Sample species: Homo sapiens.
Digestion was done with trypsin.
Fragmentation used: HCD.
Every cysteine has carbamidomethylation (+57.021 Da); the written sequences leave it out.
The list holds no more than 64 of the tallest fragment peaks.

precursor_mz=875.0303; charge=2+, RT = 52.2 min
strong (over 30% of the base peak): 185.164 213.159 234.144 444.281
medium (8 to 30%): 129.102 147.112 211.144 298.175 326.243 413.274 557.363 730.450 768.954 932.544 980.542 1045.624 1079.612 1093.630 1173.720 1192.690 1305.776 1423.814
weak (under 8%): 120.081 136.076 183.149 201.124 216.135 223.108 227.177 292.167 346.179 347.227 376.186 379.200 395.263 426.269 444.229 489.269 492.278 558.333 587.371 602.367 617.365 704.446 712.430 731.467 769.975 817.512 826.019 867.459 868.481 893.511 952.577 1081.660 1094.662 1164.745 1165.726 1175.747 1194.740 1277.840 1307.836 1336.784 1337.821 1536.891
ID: VILSYKLDFLIPLSK, 99%
Mods: none
Calculated mass: 1748.0488 Da
Mass error: -1.6 ppm
Intensity explained: 80%
Cleavages seen: 13 of 14
From protein: Glutamate--cysteine ligase catalytic subunit (GCLC, P48506)
Protein's organism: Homo sapiens
Stretches of unproven order: V1-I2
Annotated peaks: 120.081 [imm. F], 129.102 [y1-18], 136.076 [imm. Y], 147.112 [y1], 183.149 [internal-IP-28], 185.164 [a2], 201.124 [internal-LS], 211.144 [internal-IP], 213.159 [b2], 216.135 [y2-18], 227.177 [internal-IL], 234.144 [y2], 292.167 [internal-YK], 298.175 [internal-PLS], 326.243 [b3], 347.227 [y3], 376.186 [internal-LDF], 395.263 [b4-18], 413.274 [b4], 426.269 [y4-18], 444.281 [y4], 489.269 [internal-LDFL], 492.278 [internal-LSYK], 557.363 [y5], 558.333 [b5-18], 768.954 [y13(2+)], 817.512 [b7], 932.544 [b8], 1045.624 [y9], 1079.612 [b9], 1173.720 [y10], 1192.690 [b10], 1305.776 [b11], 1336.784 [y11], 1423.814 [y12], 1536.891 [y13]